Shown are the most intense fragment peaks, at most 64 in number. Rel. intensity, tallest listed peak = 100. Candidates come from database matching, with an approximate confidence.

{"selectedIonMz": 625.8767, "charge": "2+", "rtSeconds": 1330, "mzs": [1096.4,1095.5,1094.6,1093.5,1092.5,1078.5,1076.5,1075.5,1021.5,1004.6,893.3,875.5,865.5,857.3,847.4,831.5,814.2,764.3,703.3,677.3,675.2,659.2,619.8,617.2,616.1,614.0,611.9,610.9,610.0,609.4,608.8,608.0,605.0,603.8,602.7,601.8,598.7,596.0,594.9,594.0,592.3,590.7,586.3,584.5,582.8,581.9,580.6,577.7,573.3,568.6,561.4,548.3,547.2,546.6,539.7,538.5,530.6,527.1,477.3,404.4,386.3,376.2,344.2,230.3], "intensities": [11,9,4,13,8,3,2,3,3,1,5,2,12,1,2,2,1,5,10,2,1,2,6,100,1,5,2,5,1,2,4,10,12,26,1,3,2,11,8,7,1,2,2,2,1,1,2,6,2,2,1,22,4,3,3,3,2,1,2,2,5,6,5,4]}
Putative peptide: [+229.1629]-RTSEATK[+229.1629], secure
Share of listed intensity explained: 42%; Bond coverage: 5 of 6; Protein match: Coatomer subunit delta (Arcn1, Q5XJY5); Residues: 257-263; Protein's organism: Mus musculus; Neutral mass: 1249.739 Da; Order not fixed by the main ion series: S3-E4
Assigned peaks: 376.2 (y1), 477.3 (y2), 548.3 (y3), 764.3 (y5), 865.5 (y6), 386.3 (b1), 703.3 (b4), 875.5 (b6), 617.2 (precursor-H2O²⁺)

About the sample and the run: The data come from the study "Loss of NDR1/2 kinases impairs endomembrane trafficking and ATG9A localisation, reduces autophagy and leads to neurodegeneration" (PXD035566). This sample is of Mus musculus origin. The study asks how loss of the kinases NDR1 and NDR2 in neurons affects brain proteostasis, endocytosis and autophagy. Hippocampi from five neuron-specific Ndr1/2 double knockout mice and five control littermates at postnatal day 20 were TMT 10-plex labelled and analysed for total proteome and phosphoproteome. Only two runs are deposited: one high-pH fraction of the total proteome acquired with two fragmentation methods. Experimental condition: strain: C57BL/6J background; material: hippocampus; time: postnatal day 20; extract: total proteome (phospho-enrichment flow-through), high-pH reversed-phase fraction; tmt mix: 5 control and 5 Ndr1/2 double knockout hippocampi; fraction: high-pH fraction 4. Proteolytic enzyme: trypsin. How were the spectra acquired? On Orbitrap Eclipse, using CID. Fragment tolerance: 0.5 m/z.